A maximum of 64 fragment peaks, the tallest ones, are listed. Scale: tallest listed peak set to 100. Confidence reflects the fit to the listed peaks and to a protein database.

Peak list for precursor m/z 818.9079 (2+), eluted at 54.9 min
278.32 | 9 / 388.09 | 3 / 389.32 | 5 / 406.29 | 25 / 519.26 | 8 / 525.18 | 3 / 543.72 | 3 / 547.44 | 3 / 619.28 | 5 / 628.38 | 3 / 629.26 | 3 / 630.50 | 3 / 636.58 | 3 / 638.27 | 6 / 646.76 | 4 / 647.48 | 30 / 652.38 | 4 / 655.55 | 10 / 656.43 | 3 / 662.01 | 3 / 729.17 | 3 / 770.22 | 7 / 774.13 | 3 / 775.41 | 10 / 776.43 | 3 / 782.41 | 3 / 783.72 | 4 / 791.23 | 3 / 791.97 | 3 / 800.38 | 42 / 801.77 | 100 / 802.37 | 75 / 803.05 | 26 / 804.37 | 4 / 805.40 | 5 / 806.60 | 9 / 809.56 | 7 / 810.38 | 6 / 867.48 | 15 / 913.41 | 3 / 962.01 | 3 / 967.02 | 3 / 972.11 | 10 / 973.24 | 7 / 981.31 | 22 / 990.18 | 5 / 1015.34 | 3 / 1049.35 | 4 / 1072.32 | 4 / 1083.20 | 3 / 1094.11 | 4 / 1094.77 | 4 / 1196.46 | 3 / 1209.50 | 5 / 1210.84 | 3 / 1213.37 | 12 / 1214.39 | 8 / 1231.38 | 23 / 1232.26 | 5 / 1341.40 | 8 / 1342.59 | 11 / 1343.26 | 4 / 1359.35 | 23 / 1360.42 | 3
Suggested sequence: YYTDLNGYQIQPR[+6.0201], probability 0.99
Mods: a heavy SILAC label on R13; Molecular formula: C68[13C]6H107N19O23; Theoretical neutral mass: 1635.7988 Da; Mass error: +1.5 ppm; Share of listed intensity explained: 36%; Cleavages seen: 7 of 12; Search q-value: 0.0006; Protein: Alpha-mannosidase 2 (Man2a1, P27046); Observed mass: 1635.801 Da; Residues the ladder does not order: Y1-T3, D4-L5, G7-Y8, P12-R13
Assigned peaks:
278.32 | 9 [y2] / 388.09 | 3 [y3-H2O] / 389.32 | 5 [n/a] / 406.29 | 25 [y3] / 519.26 | 8 [y4] / 525.18 | 3 [b4-H2O] / 543.72 | 3 [n/a] / 547.44 | 3 [n/a] / 619.28 | 5 [n/a] / 628.38 | 3 [n/a] / 629.26 | 3 [n/a] / 630.50 | 3 [n/a] / 636.58 | 3 [n/a] / 638.27 | 6 [b5-H2O] / 646.76 | 4 [n/a] / 647.48 | 30 [y5] / 652.38 | 4 [n/a] / 655.55 | 10 [n/a] / 656.43 | 3 [n/a] / 662.01 | 3 [n/a] / 729.17 | 3 [n/a] / 770.22 | 7 [b6] / 774.13 | 3 [n/a] / 775.41 | 10 [n/a] / 776.43 | 3 [n/a] / 782.41 | 3 [n/a] / 783.72 | 4 [n/a] / 791.23 | 3 [n/a] / 791.97 | 3 [n/a] / 800.38 | 42 [n/a] / 801.77 | 100 [n/a] / 802.37 | 75 [n/a] / 803.05 | 26 [n/a] / 804.37 | 4 [n/a] / 805.40 | 5 [n/a] / 806.60 | 9 [n/a] / 809.56 | 7 [n/a] / 810.38 | 6 [n/a] / 867.48 | 15 [y7] / 913.41 | 3 [n/a] / 962.01 | 3 [n/a] / 967.02 | 3 [n/a] / 972.11 | 10 [n/a] / 973.24 | 7 [n/a] / 981.31 | 22 [y8] / 990.18 | 5 [b8] / 1015.34 | 3 [n/a] / 1049.35 | 4 [n/a] / 1072.32 | 4 [n/a] / 1083.20 | 3 [n/a] / 1094.11 | 4 [n/a] / 1094.77 | 4 [n/a] / 1196.46 | 3 [n/a] / 1209.50 | 5 [y10] / 1210.84 | 3 [n/a] / 1213.37 | 12 [b10-H2O] / 1214.39 | 8 [b10-H2O isotope] / 1231.38 | 23 [b10] / 1232.26 | 5 [b10 isotope] / 1341.40 | 8 [b11-H2O] / 1342.59 | 11 [b11-NH3] / 1343.26 | 4 [n/a] / 1359.35 | 23 [b11] / 1360.42 | 3 [b11 isotope]

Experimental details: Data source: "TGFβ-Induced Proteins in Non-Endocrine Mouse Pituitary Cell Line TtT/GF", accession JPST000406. This sample is of Mus musculus origin. Sample details: strain: TtT/GF; material: cultured cells; silac mix: vehicle (light) and SB431542 TGFβ receptor I inhibitor (heavy); fraction: fraction 6. For digestion, trypsin was used. Instrument for these spectra: LTQ Orbitrap. Fragment m/z values are accurate only to about 0.5.